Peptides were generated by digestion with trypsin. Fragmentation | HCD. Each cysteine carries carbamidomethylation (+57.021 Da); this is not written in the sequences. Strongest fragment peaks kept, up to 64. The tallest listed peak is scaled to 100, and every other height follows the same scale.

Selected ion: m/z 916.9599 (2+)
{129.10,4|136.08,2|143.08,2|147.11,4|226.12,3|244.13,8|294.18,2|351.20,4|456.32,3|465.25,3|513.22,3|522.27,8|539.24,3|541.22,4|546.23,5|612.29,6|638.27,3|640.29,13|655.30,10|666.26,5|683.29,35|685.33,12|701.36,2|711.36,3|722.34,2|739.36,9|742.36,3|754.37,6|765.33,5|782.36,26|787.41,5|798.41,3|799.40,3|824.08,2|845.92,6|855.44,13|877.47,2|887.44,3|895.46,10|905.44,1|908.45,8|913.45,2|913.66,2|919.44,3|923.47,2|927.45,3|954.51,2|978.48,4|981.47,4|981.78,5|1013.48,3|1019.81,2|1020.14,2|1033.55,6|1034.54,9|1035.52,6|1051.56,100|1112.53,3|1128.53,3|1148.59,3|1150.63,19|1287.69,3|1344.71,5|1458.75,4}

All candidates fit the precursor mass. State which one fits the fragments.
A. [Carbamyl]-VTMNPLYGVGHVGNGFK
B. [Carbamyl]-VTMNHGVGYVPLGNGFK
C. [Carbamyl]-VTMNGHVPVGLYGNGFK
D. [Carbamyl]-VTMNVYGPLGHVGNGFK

Choose C, [Carbamyl]-VTMNGHVPVGLYGNGFK. Matches among the b and y ions: 11 for A, 14 for B, 22 for C and 10 for D.

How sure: 99%
Peak annotations:
129.10,y1-H2O
136.08,Imm-Y
143.08,b1
147.11,y1
226.12,b2-H2O
244.13,b2
294.18,y2
351.20,y3
465.25,y4
522.27,y5
546.23,b5
655.30,a6
666.26,b6-NH3
683.29,b6
685.33,y6
754.37,a7
765.33,b7-NH3
782.36,b7
798.41,y7
845.92,y16(2+)
855.44,y8
908.45,prec-NH3(2+)
954.51,y9
978.48,b9
1034.54,y10-NH3
1051.56,y10
1148.59,b11
1150.63,y11
1287.69,y12
1344.71,y13
1458.75,y14